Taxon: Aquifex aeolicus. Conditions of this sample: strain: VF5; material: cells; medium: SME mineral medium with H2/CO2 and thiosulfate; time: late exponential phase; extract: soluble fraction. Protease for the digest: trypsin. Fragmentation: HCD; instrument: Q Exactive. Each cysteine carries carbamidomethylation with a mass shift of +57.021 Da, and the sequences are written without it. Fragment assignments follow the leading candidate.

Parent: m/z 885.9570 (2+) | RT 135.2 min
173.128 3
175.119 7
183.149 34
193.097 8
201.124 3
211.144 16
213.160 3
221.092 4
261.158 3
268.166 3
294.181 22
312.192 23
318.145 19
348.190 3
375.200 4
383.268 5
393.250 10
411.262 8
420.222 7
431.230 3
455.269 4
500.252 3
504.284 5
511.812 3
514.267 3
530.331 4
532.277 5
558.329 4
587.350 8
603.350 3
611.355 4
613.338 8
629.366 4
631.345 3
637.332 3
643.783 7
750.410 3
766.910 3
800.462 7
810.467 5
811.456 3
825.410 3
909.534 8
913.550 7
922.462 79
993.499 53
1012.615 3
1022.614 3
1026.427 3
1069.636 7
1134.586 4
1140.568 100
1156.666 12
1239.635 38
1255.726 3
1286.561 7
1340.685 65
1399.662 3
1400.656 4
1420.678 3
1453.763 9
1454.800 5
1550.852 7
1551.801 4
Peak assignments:
ion	m/z
y1 +R	175.119
y4 +SAS	420.222
y7 +YLE	825.410
y8 +P	922.462
y9 +A	993.499
y10 +F	1140.568
y11 +V	1239.635
y12 +T	1340.685
y13 +I	1453.763
b2 +GY	221.092
b3 +P	318.145
b4 +I	431.230
b5 +T	532.277
b6 +V	631.345
y14-H2O^2	766.910
b5-H2O	514.267
b6-H2O	613.338
a2	193.097
a5	504.284
a6	603.350
TV-CO internal	173.128
PI-CO internal	183.149
TV internal	201.124
PI internal	211.144
PIT-H2O internal	294.181
PIT internal	312.192
TVF internal	348.190
PITV internal	411.262
PITVF internal	558.329
PITVFA internal	629.366
Peptide: GYPITVFAPYLESASR, 0.99
Formula: C83H123N19O24; Theoretical neutral mass: 1769.8988 Da; Share of listed intensity explained: 77%; Backbone bonds with an ion: 10 of 15; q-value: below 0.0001; From protein: GDP-mannose:di-myo-inositol-1,3'-phosphate beta-1,2-mannosyltransferase (mds, O67214); Residues: 30-45; Taxon: Aquifex aeolicus
Probably co-isolated: GFRPPALAVILVGNDPASEIYVNNK (3+), giving y2 261.158, y3 375.200, y5 637.332, y6 750.410, b8 810.467, b9 909.534, b10 1022.614, y10 1134.586, y13 1420.678